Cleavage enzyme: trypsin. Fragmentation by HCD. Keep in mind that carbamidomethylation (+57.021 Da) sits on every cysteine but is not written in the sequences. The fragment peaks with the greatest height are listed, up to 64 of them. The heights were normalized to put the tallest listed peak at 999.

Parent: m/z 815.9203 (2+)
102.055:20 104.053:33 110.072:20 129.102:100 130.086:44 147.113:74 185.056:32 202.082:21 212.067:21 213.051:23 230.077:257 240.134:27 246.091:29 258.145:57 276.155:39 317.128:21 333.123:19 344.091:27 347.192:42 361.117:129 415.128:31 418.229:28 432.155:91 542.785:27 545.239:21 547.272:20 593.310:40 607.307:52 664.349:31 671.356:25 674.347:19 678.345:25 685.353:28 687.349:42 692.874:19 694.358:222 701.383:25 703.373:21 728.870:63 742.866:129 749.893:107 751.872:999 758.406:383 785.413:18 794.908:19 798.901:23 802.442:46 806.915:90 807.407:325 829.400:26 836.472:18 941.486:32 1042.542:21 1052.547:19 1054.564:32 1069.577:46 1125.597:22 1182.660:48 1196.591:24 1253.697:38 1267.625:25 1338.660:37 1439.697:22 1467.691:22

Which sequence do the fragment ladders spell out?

The precursor is at m/z 815.9203, its charge is 2+, and its neutral mass is 1629.826 Da.

y series, read from the C-terminus, beginning at water plus a proton (19.018):
y1 147.113: +128.095 = K
y2 276.155: +129.042 = E
y3 347.192: +71.037 = A
y4 418.229: +71.037 = A
y5 547.272: +129.043 = E
y6 703.373: +156.101 = R
y7 802.442: +99.069 = V
Subtracting the last y ion from MH+: 828.39 = an unresolved gap

b series, read from the N-terminus, starting from a proton (1.007):
b2 230.077: +229.070 = tentatively D + N, order unknown
b3 361.117: +131.040 = M
b4 432.155: +71.038 = A
b5 545.239: +113.084 = L/I
b7 829.400: +284.161 = tentatively Q + R, order unknown

From these steps alone: [229.070 Da]MAL[284.161 Da]VREAAEK. L stands for leucine or isoleucine, which have the same mass.

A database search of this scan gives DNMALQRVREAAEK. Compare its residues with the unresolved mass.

DN accounts for the 229.070 gap (calc. 229.070).
QR accounts for the 284.161 gap (calc. 284.160).
The peptide's calculated mass is 1629.826 Da.

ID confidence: 99%
Fragment annotation:
y13^2: 758.406
precursor-NH3^2: 807.407
b2: 230.077
b13^2: 742.866
b3: 361.117
y13-NH3^2: 749.893
y1-H2O: 129.102
b4: 432.155
precursor-H2O^2: 806.915
y1: 147.113
y2-H2O: 258.145
b10^2: 607.307
y10-NH3: 1182.660
y7: 802.442
y9-NH3: 1069.577
y1-NH3: 130.086
y3: 347.192
y2: 276.155
y11-NH3: 1253.697
b12-NH3: 1338.660
immonium M: 104.053
b4-NH3: 415.128
internal NM: 246.091
y4: 418.229
b3-NH3: 344.091
b9^2: 542.785
b7: 829.400
b12^2: 678.345
b11-NH3: 1267.625
y12^2: 701.383
b10-NH3: 1196.591
b2-NH3: 213.051
b13-NH3: 1467.691
internal NMA: 317.128
y6: 703.373
b5: 545.239
a2: 202.082
b2-H2O: 212.067
y5: 547.272
immonium E: 102.055
a3: 333.123
y12-NH3^2: 692.874
y7-NH3: 785.413